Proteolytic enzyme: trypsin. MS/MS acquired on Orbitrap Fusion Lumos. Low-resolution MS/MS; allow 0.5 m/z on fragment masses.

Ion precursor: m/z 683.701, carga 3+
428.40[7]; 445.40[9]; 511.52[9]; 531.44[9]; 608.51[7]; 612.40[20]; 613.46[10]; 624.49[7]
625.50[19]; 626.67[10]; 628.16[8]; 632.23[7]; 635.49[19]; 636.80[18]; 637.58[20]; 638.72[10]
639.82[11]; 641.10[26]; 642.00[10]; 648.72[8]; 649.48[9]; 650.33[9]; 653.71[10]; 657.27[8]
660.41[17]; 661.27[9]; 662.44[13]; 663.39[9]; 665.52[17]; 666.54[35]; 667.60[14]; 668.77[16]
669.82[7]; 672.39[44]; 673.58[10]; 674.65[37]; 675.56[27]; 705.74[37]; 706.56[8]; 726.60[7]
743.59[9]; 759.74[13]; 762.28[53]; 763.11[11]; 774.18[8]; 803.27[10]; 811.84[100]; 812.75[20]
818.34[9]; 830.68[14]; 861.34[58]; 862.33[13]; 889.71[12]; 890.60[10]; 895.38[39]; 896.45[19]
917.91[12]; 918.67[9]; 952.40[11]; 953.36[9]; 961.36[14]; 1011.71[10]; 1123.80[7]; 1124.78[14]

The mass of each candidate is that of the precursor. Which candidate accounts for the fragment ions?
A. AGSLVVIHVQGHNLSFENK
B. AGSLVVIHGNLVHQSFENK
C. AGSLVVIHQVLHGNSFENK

Candidate B.

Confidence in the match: 0.99
Ion assignments: 428.40 [b5+], 445.40 [y7++], 531.44 [b11++], 608.51 [y10++], 624.49 [y5+], 636.80 [y11++], 649.48 [b13++], 705.74 [y12++], 762.28 [y13++], 811.84 [y14++], 830.68 [b16++], 861.34 [y15++], 895.38 [b17++], 961.36 [y17++]